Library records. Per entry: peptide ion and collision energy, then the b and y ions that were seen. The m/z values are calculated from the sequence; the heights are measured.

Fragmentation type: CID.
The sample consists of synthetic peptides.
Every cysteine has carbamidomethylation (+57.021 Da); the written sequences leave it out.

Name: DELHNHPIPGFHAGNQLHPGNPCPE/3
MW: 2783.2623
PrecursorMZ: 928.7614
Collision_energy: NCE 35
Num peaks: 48
405.144 2 y3
478.733 1 b8^2+
495.220 5 b4
502.197 14 y4
510.732 3 y9^2+
527.259 2 b9^2+
609.263 10 b5
616.240 3 y5
629.304 2 b11^2+
631.783 2 y11^2+
660.294 2 y12^2+
673.261 2 y6
695.812 2 y13^2+
697.834 19 b12^2+
733.352 17 b13^2+
746.322 22 b6
761.863 13 b14^2+
764.341 9 y14^2+
770.314 55 y7
818.884 9 b15^2+
837.876 30 y15^2+
843.374 5 b7
866.386 2 y16^2+
882.914 13 b16^2+
907.373 15 y8
914.913 27 y17^2+
939.456 18 b17^2+
956.458 37 b8
971.455 3 y18^2+
1007.985 100 b18^2+
1020.457 46 y9
1056.512 2 b19^2+
1085.022 11 b20^2+
1088.511 13 y20^2+
1110.533 2 b10
1142.044 74 b21^2+
1145.532 14 y21^2+
1148.515 3 y10
1190.570 6 b22^2+
1214.062 4 y22^2+
1257.601 11 b11
1262.558 13 y11
1270.604 36 y23^2+
1319.580 14 y12
1390.617 11 y13
1394.660 3 b12
1465.697 1 b13
1828.818 1 y17

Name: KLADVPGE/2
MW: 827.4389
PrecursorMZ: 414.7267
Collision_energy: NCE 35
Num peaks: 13
148.060 3 y1
205.082 4 y2
242.186 2 b2
302.135 85 y3
313.223 6 b3
341.200 1 b7^2+
401.203 10 y4
428.250 10 b4
516.230 3 y5
527.319 100 b5
587.267 3 y6
624.372 6 b6
681.393 9 b7

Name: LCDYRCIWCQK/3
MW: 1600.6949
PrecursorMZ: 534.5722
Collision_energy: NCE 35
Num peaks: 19
274.122 8 b2
311.144 3 y4^2+
389.149 7 b3
435.202 10 y3
447.702 1 y6^2+
491.218 5 b7^2+
525.752 37 y7^2+
552.212 1 b4
584.257 3 b8^2+
607.284 34 y8^2+
621.281 10 y4
664.273 4 b9^2+
664.797 100 y9^2+
728.302 2 b10^2+
734.365 2 y5
744.813 64 y10^2+
868.344 2 b6
894.396 2 y6
981.428 2 b7

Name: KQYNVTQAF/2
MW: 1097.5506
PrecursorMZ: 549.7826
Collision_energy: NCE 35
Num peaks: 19
166.086 19 y1
237.123 30 y2
257.161 1 b2
267.637 6 b4^2+
365.182 16 y3
367.695 5 b6^2+
420.224 7 b3
431.725 10 b7^2+
466.230 52 y4
467.243 100 b8^2+
534.267 10 b4
565.298 4 y5
633.336 54 b5
679.341 5 y6
734.383 24 b6
842.404 4 y7
862.442 54 b7
933.479 42 b8
970.463 1 y8

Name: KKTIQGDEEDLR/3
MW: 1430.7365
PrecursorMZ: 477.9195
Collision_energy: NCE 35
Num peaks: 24
175.119 4 y1
257.197 1 b2
288.203 100 y2
300.197 2 b5^2+
331.161 1 y5^2+
386.222 14 b7^2+
388.675 1 y6^2+
403.230 10 y3
417.185 2 y7^2+
450.743 3 b8^2+
471.329 5 b4
515.264 4 b9^2+
532.273 15 y4
537.757 2 y9^2+
572.778 75 b10^2+
588.281 1 y10^2+
599.388 4 b5
629.320 1 b11^2+
652.328 15 y11^2+
656.409 3 b6
661.315 18 y5
771.436 3 b7
776.342 4 y6
833.364 16 y7

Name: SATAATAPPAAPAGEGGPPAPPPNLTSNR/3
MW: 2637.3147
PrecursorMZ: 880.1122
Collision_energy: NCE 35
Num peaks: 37
402.198 2 b5
449.741 3 y8^2+
477.242 3 y4
498.267 31 y9^2+
503.246 1 b6
574.283 13 b7
582.312 2 y11^2+
590.326 2 y5
630.838 18 y12^2+
659.349 4 y13^2+
687.860 5 y14^2+
704.369 2 y6
752.381 2 y15^2+
780.892 5 y16^2+
801.421 6 y7
816.410 4 y17^2+
839.426 7 b10
864.937 38 y18^2+
898.474 4 y8
900.455 12 y19^2+
910.463 11 b11
935.974 2 y20^2+
984.500 5 y21^2+
995.527 32 y9
1033.027 100 y22^2+
1066.564 2 y10
1068.545 13 y23^2+
1078.553 2 b13
1119.069 6 y24^2+
1135.574 1 b14
1154.588 4 y25^2+
1163.617 3 y11
1190.106 2 y26^2+
1260.670 1 y12
1264.617 1 b15
1378.660 6 b17
1643.802 9 b20

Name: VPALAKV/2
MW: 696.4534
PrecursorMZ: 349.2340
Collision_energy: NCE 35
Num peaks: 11
118.086 2 y1
197.128 9 b2
268.166 2 b3
290.694 4 b6^2+
299.700 100 y6^2+
317.218 2 y3
430.302 3 y4
452.287 2 b5
501.340 24 y5
580.382 5 b6
598.392 17 y6

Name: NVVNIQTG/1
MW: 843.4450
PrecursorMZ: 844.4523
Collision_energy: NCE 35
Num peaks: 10
305.146 3 y3
313.187 7 b3
418.230 8 y4
427.230 20 b4
532.273 10 y5
540.314 100 b5
631.341 15 y6
668.373 46 b6
730.409 2 y7
769.420 62 b7

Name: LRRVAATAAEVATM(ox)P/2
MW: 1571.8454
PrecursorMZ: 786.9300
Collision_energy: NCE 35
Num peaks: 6
520.304 50 b10^2+
605.357 33 b12^2+
655.881 33 b13^2+
729.398 100 b14^2+
768.484 33 b7
1039.601 17 b10

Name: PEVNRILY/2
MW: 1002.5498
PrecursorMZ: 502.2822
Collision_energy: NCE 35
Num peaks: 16
182.081 11 y1
227.103 29 b2
295.165 13 y2
298.661 17 b5^2+
326.171 7 b3
355.203 40 b6^2+
389.235 1 y6^2+
411.745 100 b7^2+
440.214 2 b4
564.350 4 y4
596.315 16 b5
678.393 20 y5
709.399 32 b6
777.462 55 y6
822.483 24 b7
906.504 12 y7

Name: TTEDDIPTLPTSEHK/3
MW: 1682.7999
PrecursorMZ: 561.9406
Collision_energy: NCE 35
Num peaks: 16
203.103 7 b2
332.145 1 b3
349.677 7 y6^2+
406.219 2 y7^2+
447.172 2 b4
500.246 2 y4
505.269 18 y9^2+
619.325 3 y11^2+
675.283 3 b6
676.838 18 y12^2+
698.347 21 y6
741.360 100 y13^2+
791.883 6 y14^2+
811.431 2 y7
873.384 2 b8
1009.531 5 y9

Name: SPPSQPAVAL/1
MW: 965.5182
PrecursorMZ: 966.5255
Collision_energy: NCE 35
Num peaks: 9
470.297 34 y5
497.235 29 b5
594.288 2 b6
598.356 3 y6
665.325 11 b7
764.394 100 b8
782.441 22 y8
835.431 59 b9
879.493 6 y9